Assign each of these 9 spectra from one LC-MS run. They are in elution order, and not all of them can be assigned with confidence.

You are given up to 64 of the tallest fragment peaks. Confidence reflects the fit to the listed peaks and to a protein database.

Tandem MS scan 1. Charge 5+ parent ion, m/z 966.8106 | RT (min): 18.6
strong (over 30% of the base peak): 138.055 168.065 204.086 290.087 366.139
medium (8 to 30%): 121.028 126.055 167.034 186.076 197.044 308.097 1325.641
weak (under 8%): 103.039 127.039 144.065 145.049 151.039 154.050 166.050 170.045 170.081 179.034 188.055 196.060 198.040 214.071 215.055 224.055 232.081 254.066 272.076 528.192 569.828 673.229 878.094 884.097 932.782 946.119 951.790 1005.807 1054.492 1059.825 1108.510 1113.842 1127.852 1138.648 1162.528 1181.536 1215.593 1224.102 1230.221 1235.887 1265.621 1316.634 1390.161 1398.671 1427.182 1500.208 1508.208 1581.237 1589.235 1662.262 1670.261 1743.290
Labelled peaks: nothing assigned
Proposed peptide: no reliable match

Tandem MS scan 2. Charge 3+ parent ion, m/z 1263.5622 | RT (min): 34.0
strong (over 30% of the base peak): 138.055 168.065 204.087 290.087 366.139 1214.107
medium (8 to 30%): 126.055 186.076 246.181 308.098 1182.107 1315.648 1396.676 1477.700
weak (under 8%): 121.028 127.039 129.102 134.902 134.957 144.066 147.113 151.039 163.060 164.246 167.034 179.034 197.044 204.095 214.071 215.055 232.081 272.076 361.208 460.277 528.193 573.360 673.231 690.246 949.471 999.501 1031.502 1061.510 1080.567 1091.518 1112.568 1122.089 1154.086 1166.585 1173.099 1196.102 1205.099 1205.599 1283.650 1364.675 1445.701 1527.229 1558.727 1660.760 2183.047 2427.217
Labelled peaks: y1 +K at 147.113; y2 +V at 246.181; y3 +D at 361.208; y4 +V at 460.277; y5 +I at 573.360; y17++ at 949.471; y1-H2O at 129.102; ox HexNAc fragment at 138.055; ox HexNAc fragment at 144.066; ox HexNAc-2H2O at 168.065; ox HexNAc-H2O at 186.076; ox HexNAc at 204.087; ox NeuGc-H2O at 290.087; ox NeuGc at 308.098; ox HexHexNAc at 366.139; ox Hex2HexNAc at 528.193; Y0++ at 1112.568; Y1++ at 1214.107; Y2++ at 1315.648; Y3++ at 1396.676; Y4++ at 1477.700; Y5++ at 1558.727; Y1 at 2427.217
Proposed peptide: IN(HexNAc3Hex4NeuGc1)VSYTGERPSSNM(ox)VIVDVK (0.90)
Mods: an N-glycan of composition HexNAc3Hex4NeuGc1 on N2 and oxidation on M14; Matched intensity: 82%; Protein match: Pregnancy zone protein (Pzp, Q61838); Location: 1384-1403

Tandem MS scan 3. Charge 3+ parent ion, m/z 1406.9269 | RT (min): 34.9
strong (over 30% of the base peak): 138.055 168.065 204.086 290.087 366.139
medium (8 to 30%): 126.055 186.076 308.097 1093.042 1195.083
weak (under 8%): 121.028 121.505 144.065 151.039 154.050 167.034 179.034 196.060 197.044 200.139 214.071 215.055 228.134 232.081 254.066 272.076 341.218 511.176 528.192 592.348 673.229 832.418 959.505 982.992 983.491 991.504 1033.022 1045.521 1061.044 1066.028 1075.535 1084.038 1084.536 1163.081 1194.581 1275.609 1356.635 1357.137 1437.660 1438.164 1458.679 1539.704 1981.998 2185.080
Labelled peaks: y5 at 592.348; b2 +NL at 228.134; b3 +I at 341.218; b7 at 832.418; a2 at 200.139; ox HexNAc fragment at 138.055; ox HexNAc fragment at 144.065; ox HexNAc-2H2O at 168.065; ox HexNAc-H2O at 186.076; ox HexNAc at 204.086; ox NeuGc-H2O at 290.087; ox NeuGc at 308.097; ox HexHexNAc at 366.139; ox Hex2HexNAc at 528.192; Y0++ at 991.504; Y1++ at 1093.042; Y2++ at 1194.581; Y3++ at 1275.609; Y4++ at 1356.635; Y5++ at 1437.660; Y0 at 1981.998; Y1 at 2185.080; Y2++ 13C at 1195.083; Y4++ 13C at 1357.137; Y5++ 13C at 1438.164
Proposed peptide: NLINDYVSN(HexNAc4Hex5NeuGc2)QTQGM(ox)IKK (0.90)
Mods: an N-glycan of composition HexNAc4Hex5NeuGc2 on N9 and oxidation on M14; Matched intensity: 84%; Protein match: Serine (or cysteine) peptidase inhibitor, clade A, member 3K (Serpina3k, A0A0R4J0I1); Location: 177-193

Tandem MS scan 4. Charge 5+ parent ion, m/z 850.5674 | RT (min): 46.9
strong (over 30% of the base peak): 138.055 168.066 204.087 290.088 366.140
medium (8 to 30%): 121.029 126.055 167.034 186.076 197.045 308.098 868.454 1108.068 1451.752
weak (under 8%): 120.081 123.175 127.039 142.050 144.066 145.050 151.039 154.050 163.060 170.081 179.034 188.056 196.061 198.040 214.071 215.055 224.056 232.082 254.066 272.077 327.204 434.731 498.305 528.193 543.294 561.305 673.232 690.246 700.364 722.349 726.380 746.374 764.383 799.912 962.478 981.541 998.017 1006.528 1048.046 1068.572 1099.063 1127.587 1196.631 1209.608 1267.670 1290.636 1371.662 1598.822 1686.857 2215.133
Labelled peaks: y4 at 498.305; y6 +SD at 700.364; y8 +PA at 868.454; y8++ at 434.731; y9 +L at 981.541; y10 +S at 1068.572; y11 +Q at 1196.631; y12 +A at 1267.670; y14 +PS at 1451.752; y14++ at 726.380; y15 +F at 1598.822; y15++ at 799.912; b3 +VNL at 327.204; b5 +SF at 561.305; b5-H2O at 543.294; ox HexNAc fragment at 138.055; ox HexNAc fragment at 144.066; ox HexNAc-2H2O at 168.066; ox HexNAc-H2O at 186.076; ox HexNAc at 204.087; ox NeuGc-H2O at 290.088; ox NeuGc at 308.098; ox HexHexNAc at 366.140; ox Hex2HexNAc at 528.193; Y0++ at 1006.528; Y1++ at 1108.068; Y2++ at 1209.608; Y3++ at 1290.636; Y4++ at 1371.662; Y1 at 2215.133; immonium F at 120.081
Proposed peptide: VN(HexNAc4Hex5NeuGc2)LSFPSAQSLPASDTHLK (0.90)
Mods: an N-glycan of composition HexNAc4Hex5NeuGc2 on N2; Matched intensity: 80%; Protein match: Pregnancy zone protein (Pzp, Q61838); Location: 567-585

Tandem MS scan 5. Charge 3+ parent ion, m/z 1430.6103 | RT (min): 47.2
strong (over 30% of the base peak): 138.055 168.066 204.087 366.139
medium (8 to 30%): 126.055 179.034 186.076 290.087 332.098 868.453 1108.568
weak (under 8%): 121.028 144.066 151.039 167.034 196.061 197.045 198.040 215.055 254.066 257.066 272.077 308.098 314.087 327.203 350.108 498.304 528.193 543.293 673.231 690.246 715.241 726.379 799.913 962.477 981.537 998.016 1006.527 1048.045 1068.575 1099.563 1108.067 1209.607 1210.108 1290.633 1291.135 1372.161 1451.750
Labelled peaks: y4 at 498.304; y8 at 868.453; y9 +L at 981.537; y10 +S at 1068.575; y14 at 1451.750; y14++ at 726.379; y15++ +F at 799.913; b3 +VNL at 327.203; b5-H2O at 543.293; ox HexNAc fragment at 138.055; ox HexNAc fragment at 144.066; ox HexNAc-2H2O at 168.066; ox HexNAc-H2O at 186.076; ox HexNAc at 204.087; ox NeuGc-H2O at 290.087; ox NeuGc at 308.098; ox HexHexNAc at 366.139; ox Hex2HexNAc at 528.193; Y0++ at 1006.527; Y1++ at 1108.067; Y2++ at 1209.607; Y3++ at 1290.633; Y1++ 13C at 1108.568; Y2++ 13C at 1210.108; Y3++ 13C at 1291.135
Proposed peptide: VN(HexNAc5Hex4NeuGc2)LSFPSAQSLPASDTHLK (0.90)
Mods: an N-glycan of composition HexNAc5Hex4NeuGc2 on N2; Matched intensity: 84%; Protein match: Pregnancy zone protein (Pzp, Q61838); Location: 567-585

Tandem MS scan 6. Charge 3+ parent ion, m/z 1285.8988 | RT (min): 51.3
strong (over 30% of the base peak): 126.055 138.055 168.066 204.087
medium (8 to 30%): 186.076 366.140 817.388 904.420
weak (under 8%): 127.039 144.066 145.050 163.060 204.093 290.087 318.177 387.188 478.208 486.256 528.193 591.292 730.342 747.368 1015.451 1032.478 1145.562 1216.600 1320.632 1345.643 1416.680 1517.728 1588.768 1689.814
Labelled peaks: nothing assigned
Proposed peptide: unknown

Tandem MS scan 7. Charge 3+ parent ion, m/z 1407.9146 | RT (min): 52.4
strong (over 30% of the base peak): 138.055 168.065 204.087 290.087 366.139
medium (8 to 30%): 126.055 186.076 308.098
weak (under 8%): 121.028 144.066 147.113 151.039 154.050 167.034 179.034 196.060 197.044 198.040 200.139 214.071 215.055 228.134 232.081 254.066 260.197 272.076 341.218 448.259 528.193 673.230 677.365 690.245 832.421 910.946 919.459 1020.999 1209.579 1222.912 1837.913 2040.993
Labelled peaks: y1 +K at 147.113; y2 +I at 260.197; y4 +GM at 448.259; y6 +TQ at 677.365; b2 +NL at 228.134; b3 +I at 341.218; b7 at 832.421; b8 +S at 919.459; a2 at 200.139; ox HexNAc fragment at 138.055; ox HexNAc fragment at 144.066; ox HexNAc-2H2O at 168.065; ox HexNAc-H2O at 186.076; ox HexNAc at 204.087; ox HexHexNAc at 366.139; ox Hex2HexNAc at 528.193; Y1++ at 1020.999; Y0 at 1837.913; Y1 at 2040.993
Proposed peptide: NLINDYVSNQTQGMIK with an N-glycan of about 2384 Da, composition not settled (0.90)

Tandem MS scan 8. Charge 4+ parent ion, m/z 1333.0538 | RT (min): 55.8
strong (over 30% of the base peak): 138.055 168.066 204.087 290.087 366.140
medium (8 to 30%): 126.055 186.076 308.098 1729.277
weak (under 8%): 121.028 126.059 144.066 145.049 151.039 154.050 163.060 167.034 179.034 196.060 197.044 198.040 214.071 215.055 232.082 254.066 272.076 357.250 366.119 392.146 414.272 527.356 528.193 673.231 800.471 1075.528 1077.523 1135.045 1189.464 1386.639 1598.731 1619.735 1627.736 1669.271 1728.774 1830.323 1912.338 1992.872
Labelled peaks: y3 +PLK at 357.250; y4 +G at 414.272; y5 +I at 527.356; y7 +LC(cam) at 800.471; y9 +C(cam)D at 1075.528; b3 +FDE at 392.146; b10 at 1189.464; ox HexNAc fragment at 138.055; ox HexNAc fragment at 144.066; ox HexNAc-2H2O at 168.066; ox HexNAc-H2O at 186.076; ox HexNAc at 204.087; ox NeuGc-H2O at 290.087; ox NeuGc at 308.098; ox HexHexNAc at 366.140; ox Hex2HexNAc at 528.193; Y1++ at 1728.774; Y2++ at 1830.323; Y1++ 13C at 1729.277
Proposed peptide: FDEFFSQGC(cam)APGYEKN(HexNAc4Hex4NeuGc2)STLC(cam)DLC(cam)IGPLK as its M+1 isotope (0.90)
Mods: carbamidomethylation on C9, an N-glycan of composition HexNAc4Hex4NeuGc2 on N16, carbamidomethylation on C20 and carbamidomethylation on C23; Matched intensity: 82%

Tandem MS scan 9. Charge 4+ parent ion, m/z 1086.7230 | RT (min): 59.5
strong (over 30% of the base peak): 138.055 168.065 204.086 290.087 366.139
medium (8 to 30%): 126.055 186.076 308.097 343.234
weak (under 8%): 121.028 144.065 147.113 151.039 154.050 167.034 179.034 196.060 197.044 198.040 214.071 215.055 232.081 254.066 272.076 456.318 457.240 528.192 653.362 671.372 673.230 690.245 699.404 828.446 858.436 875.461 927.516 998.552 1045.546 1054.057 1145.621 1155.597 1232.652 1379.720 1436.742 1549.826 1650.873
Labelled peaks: y1 +K at 147.113; y3 +PV at 343.234; y4 +I at 456.318; y6 +QD at 699.404; y7 +E at 828.446; y8 +V at 927.516; y9 +A at 998.552; y10 +F at 1145.621; y11 +S at 1232.652; y12 +F at 1379.720; y13 +G at 1436.742; y14 +L at 1549.826; y15 +T at 1650.873; b4 at 457.240; b6 +TL at 671.372; b8 +GF at 875.461; b6-H2O at 653.362; b8-NH3 at 858.436; ox HexNAc fragment at 138.055; ox HexNAc fragment at 144.065; ox HexNAc-2H2O at 168.065; ox HexNAc-H2O at 186.076; ox HexNAc at 204.086; ox NeuGc-H2O at 290.087; ox NeuGc at 308.097; ox HexHexNAc at 366.139; ox Hex2HexNAc at 528.192; Y0++ at 1054.057; Y1++ at 1155.597
Proposed peptide: LTN(HexNAc4Hex5NeuGc2)QTLGFSFAVEQDIPVK (0.90)
Mods: an N-glycan of composition HexNAc4Hex5NeuGc2 on N3; Matched intensity: 87%; Protein match: Pregnancy zone protein (Pzp, Q61838); Location: 1441-1459

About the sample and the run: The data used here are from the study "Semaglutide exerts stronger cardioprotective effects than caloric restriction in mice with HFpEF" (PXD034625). Sample species: Mus musculus. Recorded for this sample: material: blood plasma. The digestion used trypsin. The experiment used HCD for fragmentation.